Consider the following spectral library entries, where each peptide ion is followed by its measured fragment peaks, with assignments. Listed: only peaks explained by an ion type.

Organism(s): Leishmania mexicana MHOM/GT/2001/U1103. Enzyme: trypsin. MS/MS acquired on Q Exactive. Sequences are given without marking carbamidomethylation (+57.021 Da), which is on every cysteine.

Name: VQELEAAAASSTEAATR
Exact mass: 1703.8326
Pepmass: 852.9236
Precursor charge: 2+
• m/z:175.1194 y:11.8 ann:y1
• m/z:211.1074 y:16.2 ann:b2-NH3
• m/z:215.1388 y:1.9 ann:int. EL-CO
• m/z:228.1342 y:63.8 ann:b2
• m/z:243.1335 y:12.6 ann:int. EL
• m/z:258.1080 y:22.8 ann:int. QE
• m/z:314.1707 y:5.9 ann:int. LEA
• m/z:340.1510 y:3.9 ann:b3-NH3
• m/z:353.1829 y:1.7 ann:int. QEL-H2O
• m/z:354.1657 y:15.0 ann:int. ELE-H2O
• m/z:357.1764 y:60.2 ann:b3
• m/z:371.1919 y:14.2 ann:int. QEL
• m/z:372.1752 y:4.0 ann:int. ELE
• m/z:418.2402 y:21.8 ann:y4
• m/z:470.2589 y:3.7 ann:b4
• m/z:500.2356 y:3.9 ann:int. QELE
• m/z:648.3301 y:5.8 ann:y6
• m/z:735.3637 y:18.8 ann:y7
• m/z:822.3950 y:55.8 ann:y8
• m/z:893.4314 y:78.3 ann:y9
• m/z:964.4675 y:100.0 ann:y10
• m/z:1035.5046 y:81.3 ann:y11
• m/z:1106.5421 y:91.1 ann:y12
• m/z:1217.5754 y:1.8 ann:y13-H2O
• m/z:1235.5850 y:68.1 ann:y13
• m/z:1348.6752 y:30.0 ann:y14
• m/z:1477.7111 y:34.6 ann:y15
Estimated confidence: 0.99

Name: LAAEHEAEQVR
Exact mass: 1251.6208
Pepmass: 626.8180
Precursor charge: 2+
• m/z:101.0714 y:5.9 ann:imm(Q)
• m/z:102.0553 y:9.3 ann:imm(E)
• m/z:110.0717 y:77.0 ann:imm(H)
• m/z:112.0873 y:5.8 ann:imm(R-NH3)
• m/z:115.0874 y:2.8 ann:int. AA-CO
• m/z:143.0815 y:5.5 ann:int. AA
• m/z:157.1340 y:28.3 ann:a2
• m/z:158.0928 y:16.3 ann:y1-NH3
• m/z:175.1192 y:100.0 ann:y1
• m/z:185.1287 y:60.0 ann:b2
• m/z:249.0992 y:6.6 ann:int. EH-H2O
• m/z:256.1667 y:17.7 ann:b3
• m/z:267.1093 y:25.0 ann:int. EH
• m/z:274.1879 y:13.6 ann:y2
• m/z:402.2434 y:10.1 ann:y3
• m/z:434.7185 y:59.7 ann:y7++
• m/z:490.2321 y:6.3 ann:b9++
• m/z:531.2863 y:10.4 ann:y4
• m/z:534.7557 y:14.3 ann:y9++
• m/z:570.2803 y:15.8 ann:y10++
• m/z:602.3238 y:61.7 ann:y5
• m/z:731.3682 y:67.5 ann:y6
• m/z:868.4258 y:50.6 ann:y7
• m/z:997.4697 y:9.9 ann:y8
• m/z:1068.4958 y:16.1 ann:y9
Estimated confidence: 0.99